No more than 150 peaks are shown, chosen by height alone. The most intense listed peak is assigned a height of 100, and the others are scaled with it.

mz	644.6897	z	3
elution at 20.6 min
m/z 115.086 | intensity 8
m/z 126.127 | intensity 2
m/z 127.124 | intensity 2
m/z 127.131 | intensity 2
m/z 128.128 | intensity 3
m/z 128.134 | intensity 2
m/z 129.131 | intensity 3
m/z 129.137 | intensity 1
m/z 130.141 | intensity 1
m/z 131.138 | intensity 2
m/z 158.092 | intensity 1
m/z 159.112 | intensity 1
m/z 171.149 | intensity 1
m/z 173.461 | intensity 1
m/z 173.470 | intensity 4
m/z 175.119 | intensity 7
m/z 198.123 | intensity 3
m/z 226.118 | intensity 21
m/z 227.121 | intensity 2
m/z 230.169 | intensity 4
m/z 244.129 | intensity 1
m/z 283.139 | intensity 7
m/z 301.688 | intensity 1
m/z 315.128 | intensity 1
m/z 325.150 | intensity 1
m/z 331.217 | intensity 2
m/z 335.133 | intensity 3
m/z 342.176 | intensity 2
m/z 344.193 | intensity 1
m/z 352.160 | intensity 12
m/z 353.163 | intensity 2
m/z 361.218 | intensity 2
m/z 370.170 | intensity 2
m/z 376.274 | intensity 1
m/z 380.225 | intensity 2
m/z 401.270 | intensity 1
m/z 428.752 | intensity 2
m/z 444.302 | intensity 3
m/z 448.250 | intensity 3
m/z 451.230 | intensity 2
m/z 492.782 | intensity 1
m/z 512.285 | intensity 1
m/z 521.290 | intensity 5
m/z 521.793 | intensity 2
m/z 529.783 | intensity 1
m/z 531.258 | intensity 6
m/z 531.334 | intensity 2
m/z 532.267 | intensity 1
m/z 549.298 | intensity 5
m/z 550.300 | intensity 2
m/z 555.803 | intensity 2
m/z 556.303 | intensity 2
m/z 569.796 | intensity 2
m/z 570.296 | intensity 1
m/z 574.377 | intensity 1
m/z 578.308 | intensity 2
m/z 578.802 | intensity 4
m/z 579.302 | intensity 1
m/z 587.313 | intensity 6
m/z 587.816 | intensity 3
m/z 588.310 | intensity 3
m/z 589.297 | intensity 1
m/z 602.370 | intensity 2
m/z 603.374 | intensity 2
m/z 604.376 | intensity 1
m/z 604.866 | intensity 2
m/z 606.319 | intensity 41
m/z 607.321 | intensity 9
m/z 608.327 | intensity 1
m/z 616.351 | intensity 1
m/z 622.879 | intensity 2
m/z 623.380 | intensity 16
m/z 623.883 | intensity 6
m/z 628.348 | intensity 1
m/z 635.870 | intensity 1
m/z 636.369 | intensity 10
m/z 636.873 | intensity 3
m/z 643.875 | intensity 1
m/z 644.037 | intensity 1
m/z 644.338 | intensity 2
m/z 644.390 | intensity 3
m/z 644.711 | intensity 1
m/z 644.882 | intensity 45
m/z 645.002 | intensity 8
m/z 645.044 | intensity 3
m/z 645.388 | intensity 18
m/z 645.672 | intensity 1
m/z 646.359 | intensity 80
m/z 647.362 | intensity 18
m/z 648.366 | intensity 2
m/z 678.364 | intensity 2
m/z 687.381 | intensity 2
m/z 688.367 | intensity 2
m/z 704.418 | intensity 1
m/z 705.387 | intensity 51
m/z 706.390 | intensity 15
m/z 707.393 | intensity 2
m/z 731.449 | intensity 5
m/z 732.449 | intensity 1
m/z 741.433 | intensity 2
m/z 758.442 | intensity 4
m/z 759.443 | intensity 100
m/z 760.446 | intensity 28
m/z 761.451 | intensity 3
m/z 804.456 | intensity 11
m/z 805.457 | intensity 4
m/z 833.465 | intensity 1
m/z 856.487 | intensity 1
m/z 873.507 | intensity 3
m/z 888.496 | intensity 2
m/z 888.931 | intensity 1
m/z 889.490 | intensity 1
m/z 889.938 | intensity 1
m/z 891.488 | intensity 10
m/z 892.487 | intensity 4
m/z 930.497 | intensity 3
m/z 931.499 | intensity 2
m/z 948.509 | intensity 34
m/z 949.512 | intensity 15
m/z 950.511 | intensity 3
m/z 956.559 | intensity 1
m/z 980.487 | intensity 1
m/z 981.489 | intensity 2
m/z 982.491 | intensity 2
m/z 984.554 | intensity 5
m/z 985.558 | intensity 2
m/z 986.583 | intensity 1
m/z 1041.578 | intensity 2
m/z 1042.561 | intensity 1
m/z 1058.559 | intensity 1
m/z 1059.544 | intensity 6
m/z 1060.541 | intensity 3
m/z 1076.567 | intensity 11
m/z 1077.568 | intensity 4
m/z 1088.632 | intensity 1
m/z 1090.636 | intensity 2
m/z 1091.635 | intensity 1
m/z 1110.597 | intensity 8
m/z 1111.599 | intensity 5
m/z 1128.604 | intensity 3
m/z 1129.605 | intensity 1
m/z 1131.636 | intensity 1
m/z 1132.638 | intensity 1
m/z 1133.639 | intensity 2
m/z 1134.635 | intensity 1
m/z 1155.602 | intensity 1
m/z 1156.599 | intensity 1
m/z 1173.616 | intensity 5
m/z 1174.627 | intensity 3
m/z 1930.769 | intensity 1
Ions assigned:
m/z 175.119: y1 +R
m/z 361.218: y3 +SV
m/z 448.250: y4 +S
m/z 549.298: y5 +T
m/z 606.319: y6 +G
m/z 705.387: y7 +V
m/z 804.456: y8 +V
m/z 891.488: y9 +S
m/z 948.509: y10 +G
m/z 1076.567: y11 +Q
m/z 1173.616: y12 +P
m/z 587.313: y12^2
m/z 331.217: b1 +(+229.16)-T
m/z 444.302: b2 +L
m/z 531.334: b3 +S
m/z 646.359: b4 +D
m/z 759.443: b5 +L
m/z 856.487: b6 +P
m/z 984.554: b7 +Q
m/z 1041.578: b8 +G
m/z 1128.604: b9 +S
m/z 158.092: y1-NH3
m/z 344.193: y3-NH3
m/z 589.297: y6-NH3
m/z 687.381: y7-H2O
m/z 688.367: y7-NH3
m/z 930.497: y10-H2O
m/z 1058.559: y11-H2O
m/z 1059.544: y11-NH3
m/z 529.783: y11-H2O^2
m/z 1155.602: y12-H2O
m/z 578.308: y12-H2O^2
m/z 578.802: y12-NH3^2
m/z 628.348: b4-H2O
m/z 741.433: b5-H2O
m/z 1110.597: b9-H2O
m/z 731.449: a5
m/z 956.559: a7
m/z 198.123: internal PQ-CO
m/z 226.118: internal PQ
m/z 244.129: internal GSV
m/z 283.139: internal PQG
m/z 370.170: internal PQGS
m/z 230.169: whole tag
m/z 126.127: tag reporter
m/z 127.124: tag reporter
m/z 127.131: tag reporter
m/z 128.128: tag reporter
m/z 128.134: tag reporter
m/z 129.131: tag reporter
m/z 129.137: tag reporter
m/z 130.141: tag reporter
m/z 131.138: tag reporter
m/z 227.121: internal PQ isotope
m/z 550.300: y5 isotope
m/z 579.302: y12-NH3^2 isotope
m/z 587.816: y12^2 isotope
m/z 607.321: y6 isotope
m/z 608.327: y6 2nd isotope
m/z 647.362: b4 isotope
m/z 648.366: b4 2nd isotope
m/z 706.390: y7 isotope
m/z 707.393: y7 2nd isotope
m/z 732.449: a5 isotope
m/z 760.446: b5 isotope
m/z 761.451: b5 2nd isotope
m/z 805.457: y8 isotope
m/z 892.487: y9 isotope
m/z 931.499: y10-H2O isotope
m/z 949.512: y10 isotope
m/z 950.511: y10 2nd isotope
m/z 985.558: b7 isotope
m/z 1060.541: y11-NH3 isotope
m/z 1077.568: y11 isotope
m/z 1111.599: b9-H2O isotope
m/z 1129.605: b9 isotope
m/z 1156.599: y12-H2O isotope
m/z 1174.627: y12 isotope
Hits: {"(+229.16)-TLSDLPQGSVVGTSSVR": 0.99}
Molecular formula: C79[13C]4H143N22[15N]O29
Calculated monoisotopic mass: 1931.0527 Da
Intensity explained: 72%
Backbone bonds with an ion: 15 of 16
Source protein: Porphobilinogen deaminase (CTHT_0027800, G0S786)

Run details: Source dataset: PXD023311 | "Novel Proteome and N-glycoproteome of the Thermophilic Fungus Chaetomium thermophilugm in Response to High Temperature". The sample analysed here came from Thermochaetoides thermophila. The study asks how the thermophilic fungus Chaetomium thermophilum adapts to high temperature. Mycelia grown for 3 days at the minimum, optimum and maximum growth temperatures (30, 50 and 55 °C) were compared by TMT-labelled quantitative proteomics and HILIC-enriched N-glycoproteomics. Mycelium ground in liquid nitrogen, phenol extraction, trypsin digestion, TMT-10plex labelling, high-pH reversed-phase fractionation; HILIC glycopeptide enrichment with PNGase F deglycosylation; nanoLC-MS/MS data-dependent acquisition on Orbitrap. Recorded for this sample: strain: CGMCC 3.17990; material: mycelium; medium: CCM medium; time: 3 days growth; temperature: 30, 50 and 55 °C mixed in one TMT set; fraction: 11. The protein sample was treated with trypsin for digestion. The fragmentation method was HCD, and the measurements were made on Q Exactive Plus.